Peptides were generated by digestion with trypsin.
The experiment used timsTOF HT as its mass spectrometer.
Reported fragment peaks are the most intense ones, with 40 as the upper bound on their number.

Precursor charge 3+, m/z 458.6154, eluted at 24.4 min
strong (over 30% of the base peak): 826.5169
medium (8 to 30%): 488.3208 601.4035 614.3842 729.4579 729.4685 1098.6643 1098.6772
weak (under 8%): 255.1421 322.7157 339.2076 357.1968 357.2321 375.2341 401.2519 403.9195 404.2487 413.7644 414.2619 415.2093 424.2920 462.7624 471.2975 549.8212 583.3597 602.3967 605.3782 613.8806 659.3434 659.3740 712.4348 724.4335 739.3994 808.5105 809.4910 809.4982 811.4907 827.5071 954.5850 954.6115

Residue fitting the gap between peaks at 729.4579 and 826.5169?
Measured gap 97.0590 versus residue mass 97.0528: a match to proline (P).

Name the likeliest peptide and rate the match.
1) FKGSKPQIIISR, 99%

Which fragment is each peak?
375.2341,y3
401.2519,int KGSK
413.7644,y7++
414.2619,y7++ iso1
471.2975,y4-NH3
488.3208,y4
601.4035,y5
605.3782,y11-NH3++
613.8806,y11++
614.3842,y11++ iso1
712.4348,y6-NH3
729.4579,y6
808.5105,y7-H2O
809.4910,y7-NH3
826.5169,y7
954.6115,y8
1098.6643,y10

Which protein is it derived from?
Transcription termination/antitermination protein NusA (nusA, A0A3M7LHM1), residues 191 to 202.

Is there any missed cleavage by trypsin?
Missed sites: 1, after K2.